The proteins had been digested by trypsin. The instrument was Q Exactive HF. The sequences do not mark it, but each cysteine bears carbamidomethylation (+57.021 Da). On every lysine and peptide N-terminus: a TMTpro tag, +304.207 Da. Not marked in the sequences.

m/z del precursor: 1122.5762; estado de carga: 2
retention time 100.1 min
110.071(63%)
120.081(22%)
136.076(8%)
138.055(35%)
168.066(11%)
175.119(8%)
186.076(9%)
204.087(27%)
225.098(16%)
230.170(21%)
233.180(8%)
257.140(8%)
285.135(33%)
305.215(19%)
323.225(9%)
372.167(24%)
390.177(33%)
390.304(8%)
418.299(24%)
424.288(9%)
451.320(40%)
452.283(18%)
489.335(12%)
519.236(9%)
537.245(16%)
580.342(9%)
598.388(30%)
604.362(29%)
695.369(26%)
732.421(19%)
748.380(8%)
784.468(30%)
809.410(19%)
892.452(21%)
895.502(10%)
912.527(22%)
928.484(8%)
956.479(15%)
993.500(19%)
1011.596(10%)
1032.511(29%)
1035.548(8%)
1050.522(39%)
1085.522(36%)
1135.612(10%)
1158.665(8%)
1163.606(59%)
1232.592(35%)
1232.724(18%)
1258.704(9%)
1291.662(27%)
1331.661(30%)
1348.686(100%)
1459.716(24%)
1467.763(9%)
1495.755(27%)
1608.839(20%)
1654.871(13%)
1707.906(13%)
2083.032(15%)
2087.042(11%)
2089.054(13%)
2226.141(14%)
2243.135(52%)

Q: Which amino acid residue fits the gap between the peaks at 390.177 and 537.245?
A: The gap amounts to 147.068; the matching residue is phenylalanine (F) at residue mass 147.068.

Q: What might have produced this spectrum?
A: LADQCTGLQGFLVFHSF
How sure: 99%

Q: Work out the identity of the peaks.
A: imm(H) = 110.071, imm(F) = 120.081, HS internal = 225.098, FH-CO internal = 257.140, FH internal = 285.135, intact tag = 305.215, y3-H2O = 372.167, y3 = 390.177, a1 = 390.304, b1 = 418.299, b2 = 489.335, y4-H2O = 519.236, y4 = 537.245, b3 = 604.362, b4 = 732.421, b5 = 892.452, b6 = 993.500, b7-H2O = 1032.511, b7 = 1050.522, a8 = 1135.612, b8 = 1163.606, b9 = 1291.662, b10-NH3 = 1331.661, b10 = 1348.686, a11 = 1467.763, b11 = 1495.755, b12 = 1608.839, b13 = 1707.906

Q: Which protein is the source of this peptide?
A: Tubulin alpha-1A chain (Tuba1a, P68370), residues 125 to 141; it is shared, with other genes numbering 4.

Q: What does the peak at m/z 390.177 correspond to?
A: You are looking at y3 at m/z 390.177, which corresponds to the last 3 residues (HSF), charge 1+.